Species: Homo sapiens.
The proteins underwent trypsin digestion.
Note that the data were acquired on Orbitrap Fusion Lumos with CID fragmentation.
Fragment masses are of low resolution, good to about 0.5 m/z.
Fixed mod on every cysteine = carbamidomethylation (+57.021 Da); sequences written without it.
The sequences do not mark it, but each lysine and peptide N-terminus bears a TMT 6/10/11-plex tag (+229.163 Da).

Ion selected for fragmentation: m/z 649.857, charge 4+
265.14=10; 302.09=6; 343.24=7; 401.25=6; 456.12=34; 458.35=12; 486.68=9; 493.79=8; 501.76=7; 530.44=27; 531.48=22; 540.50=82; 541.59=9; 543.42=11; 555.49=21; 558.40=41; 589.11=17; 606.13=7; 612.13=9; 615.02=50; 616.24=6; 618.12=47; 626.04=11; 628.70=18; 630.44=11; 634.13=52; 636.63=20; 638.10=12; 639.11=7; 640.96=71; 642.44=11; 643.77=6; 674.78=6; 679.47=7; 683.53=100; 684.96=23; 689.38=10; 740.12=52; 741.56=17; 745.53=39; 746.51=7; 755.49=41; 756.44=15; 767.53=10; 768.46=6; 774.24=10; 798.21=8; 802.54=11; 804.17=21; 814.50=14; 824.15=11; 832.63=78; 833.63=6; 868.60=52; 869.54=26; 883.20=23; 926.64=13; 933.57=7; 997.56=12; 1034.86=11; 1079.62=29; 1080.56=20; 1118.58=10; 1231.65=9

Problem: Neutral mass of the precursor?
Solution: Taking the proton mass 1.00728 off the m/z and then multiplying by 4 gives 2595.399 Da.

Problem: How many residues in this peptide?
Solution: The peptide is 21 residues long.

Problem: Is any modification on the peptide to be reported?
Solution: Negative.

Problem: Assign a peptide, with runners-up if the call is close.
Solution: IISSDSTGQLHLLMVNETRPR
Estimated probability: 0.99

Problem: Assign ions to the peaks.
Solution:
m/z 683.53: y11++
m/z 832.63: b6 or y14++
m/z 740.12: y12++
m/z 615.02: y10++
m/z 618.12: y16+++
m/z 755.49: y6-NH3
m/z 558.40: y9++
m/z 745.53: b5
m/z 456.12: y11+++ or b2
m/z 883.20: y15++
m/z 684.96: b11++
m/z 555.49: y14+++
m/z 804.17: y13++
m/z 589.11: y15+++
m/z 741.56: b12++
m/z 756.44: y6-NH3 iso1
m/z 814.50: b6-H2O
m/z 926.64: y16++
m/z 1034.86: b17++
m/z 630.44: b4
m/z 543.42: b3
m/z 1118.58: b9
m/z 265.14: y4++
m/z 1231.65: b10
m/z 493.79: y12+++
m/z 798.21: b13++
m/z 606.13: y10-H2O++
m/z 501.76: y8++
m/z 746.51: b5 iso1
m/z 933.57: b7
m/z 343.24: b1

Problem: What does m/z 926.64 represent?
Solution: The peak at m/z 926.64 belongs to y16++, i.e. the last 16 residues (STGQLHLLMVNETRPR), charge 2+.